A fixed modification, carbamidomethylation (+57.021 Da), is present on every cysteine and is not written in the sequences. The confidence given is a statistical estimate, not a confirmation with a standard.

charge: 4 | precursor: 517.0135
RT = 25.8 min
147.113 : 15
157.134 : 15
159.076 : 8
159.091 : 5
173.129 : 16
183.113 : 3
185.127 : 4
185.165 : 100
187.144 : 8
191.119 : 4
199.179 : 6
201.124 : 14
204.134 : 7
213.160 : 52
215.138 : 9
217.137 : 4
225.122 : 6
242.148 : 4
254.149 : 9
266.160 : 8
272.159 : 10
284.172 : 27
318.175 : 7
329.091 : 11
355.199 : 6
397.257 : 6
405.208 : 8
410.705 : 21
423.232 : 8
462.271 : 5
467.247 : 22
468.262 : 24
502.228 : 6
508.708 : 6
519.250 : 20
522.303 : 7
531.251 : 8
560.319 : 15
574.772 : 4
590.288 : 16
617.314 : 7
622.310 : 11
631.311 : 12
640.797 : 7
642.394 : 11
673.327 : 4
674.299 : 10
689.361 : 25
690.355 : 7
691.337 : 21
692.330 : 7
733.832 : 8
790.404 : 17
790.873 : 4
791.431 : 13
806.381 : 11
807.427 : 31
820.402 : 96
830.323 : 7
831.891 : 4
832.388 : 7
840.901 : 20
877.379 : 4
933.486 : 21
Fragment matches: [(147.11, "y1"), (173.13, "a2"), (183.11, "b2-H2O"), (201.12, "b2"), (204.13, "y2"), (254.15, "b3-H2O"), (272.16, "b3"), (318.18, "y3"), (405.21, "y4"), (502.23, "y5-NH3"), (519.25, "y5"), (590.29, "y6"), (622.31, "y18³⁺"), (631.31, "b12²⁺"), (640.80, "y12²⁺"), (673.33, "y7-H2O"), (691.34, "y7"), (733.83, "y14²⁺"), (831.89, "y16-H2O²⁺"), (832.39, "y16-NH3²⁺"), (840.90, "y16²⁺")]
Peptide: ISAITLADHHDSITANSNGK (99%)
Calculated mass: 2064.0236 Da
Precursor mass error: +0.6 ppm
Intensity explained: 25%
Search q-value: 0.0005
Protein match: Apolipophorin (PSYICH_LOCUS3168, A0A9P0CET2)
Organism: Psylliodes chrysocephalus
Precursor neutral mass: 2064.025 Da

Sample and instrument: Sampled organism(s): Psylliodes chrysocephalus. Conditions of this sample: material: whole body, adult females (pool of 4). Proteolytic enzyme: trypsin. Peptides were fragmented with HCD and the spectra were recorded on Q Exactive.